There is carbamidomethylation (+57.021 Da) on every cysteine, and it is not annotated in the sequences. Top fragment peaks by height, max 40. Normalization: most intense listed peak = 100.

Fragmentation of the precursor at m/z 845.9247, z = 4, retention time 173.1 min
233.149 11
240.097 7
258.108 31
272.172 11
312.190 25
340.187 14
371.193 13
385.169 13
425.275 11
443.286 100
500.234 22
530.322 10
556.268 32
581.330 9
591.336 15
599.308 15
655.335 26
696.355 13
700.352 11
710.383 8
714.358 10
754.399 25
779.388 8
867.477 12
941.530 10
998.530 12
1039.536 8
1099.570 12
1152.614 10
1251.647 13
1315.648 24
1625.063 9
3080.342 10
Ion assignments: 272.172 y2 +PR, 556.268 y4 +HM(ox), 655.335 y5 +V, 754.399 y6 +V, 867.477 y7 +L, 998.530 y8 +M, 1099.570 y9 +T, 1315.648 y11 +SE, 779.388 y13++ +EL, 599.308 b5, 700.352 b6 +T, 1039.536 b9 +PEL, 1152.614 b10 +L, 591.336 y5-CH4SO, 1251.647 y11-CH4SO, 312.190 int LTP, 340.187 int PEL, 371.193 int QEL, 500.234 int EQEL, 581.330 int PELLQ
ID: VEQELTPELLQEWLDELSETMLVVHM(ox)PR [90%]
Formula: C149H238N36O49S2 | Calculated mass: 3379.6680 Da | Bond coverage: 13 of 27

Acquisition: Enzymatic digestion was performed using trypsin. Mass spectrometer: Q Exactive Plus.